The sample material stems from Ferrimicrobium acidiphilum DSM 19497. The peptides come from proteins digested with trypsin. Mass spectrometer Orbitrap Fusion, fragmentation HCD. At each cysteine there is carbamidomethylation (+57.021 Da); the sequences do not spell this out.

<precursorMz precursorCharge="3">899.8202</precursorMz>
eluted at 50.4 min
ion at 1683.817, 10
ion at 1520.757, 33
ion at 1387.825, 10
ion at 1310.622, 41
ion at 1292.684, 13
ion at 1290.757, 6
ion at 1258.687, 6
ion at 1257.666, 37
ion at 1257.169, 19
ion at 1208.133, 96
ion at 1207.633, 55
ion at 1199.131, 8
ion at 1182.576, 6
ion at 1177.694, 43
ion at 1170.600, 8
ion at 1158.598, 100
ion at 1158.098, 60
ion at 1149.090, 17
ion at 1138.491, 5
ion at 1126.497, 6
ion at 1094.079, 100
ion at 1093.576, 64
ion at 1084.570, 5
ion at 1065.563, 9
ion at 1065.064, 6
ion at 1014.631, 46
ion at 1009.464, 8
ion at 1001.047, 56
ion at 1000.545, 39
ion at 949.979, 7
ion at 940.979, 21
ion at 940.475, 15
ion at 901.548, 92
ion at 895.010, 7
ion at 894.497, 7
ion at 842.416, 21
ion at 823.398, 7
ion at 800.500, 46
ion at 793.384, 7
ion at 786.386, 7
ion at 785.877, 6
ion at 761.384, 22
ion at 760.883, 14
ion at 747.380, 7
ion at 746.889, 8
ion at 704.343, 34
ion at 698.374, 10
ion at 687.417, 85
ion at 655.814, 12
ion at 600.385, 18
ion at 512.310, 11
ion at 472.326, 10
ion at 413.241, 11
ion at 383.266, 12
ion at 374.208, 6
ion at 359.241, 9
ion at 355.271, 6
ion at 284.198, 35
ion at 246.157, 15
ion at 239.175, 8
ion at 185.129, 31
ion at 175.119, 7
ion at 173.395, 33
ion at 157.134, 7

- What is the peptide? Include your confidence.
  IAVVEGEPDRDEPIYLTISQLIAR (0.99)

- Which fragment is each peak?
  157.13 [a(2)]; 175.12 [y(1)]; 185.13 [b(2)]; 246.16 [y(2)]; 284.20 [b(3)]; 355.27 [a(4)]; 359.24 [y(3)]; 374.21 [internal-PIY]; 383.27 [b(4)]; 472.33 [y(4)]; 512.31 [b(5)]; 600.39 [y(5)]; 655.81 [b(12)^2]; 687.42 [y(6)]; 698.37 [b(7)]; 704.34 [b(13)^2]; 760.88 [b(14)^2]; 761.38 [b(14)^2+i]; 800.50 [y(7)]; 842.42 [b(15)^2]; 894.50 [y(15)^2]; 901.55 [y(8)]; 940.48 [b(17)-H2O^2]; 940.98 [b(17)-H2O^2+i]; 1000.55 [y(17)^2]; 1001.05 [y(17)^2+i]; 1014.63 [y(9)]; 1065.06 [y(18)^2]; 1065.56 [y(18)^2+i]; 1084.57 [y(19)-H2O^2]; 1093.58 [y(19)^2]; 1094.08 [y(19)^2+i]; 1149.09 [y(20)-H2O^2]; 1158.10 [y(20)^2]; 1158.60 [y(20)^2+i]; 1177.69 [y(10)]; 1207.63 [y(21)^2]; 1208.13 [y(21)^2+i]; 1257.17 [y(22)^2]; 1257.67 [y(22)^2+i]; 1292.68 [y(23)^2]; 1310.62 [b(12)]; 1387.83 [y(12)]; 1520.76 [b(14)]; 1683.82 [b(15)]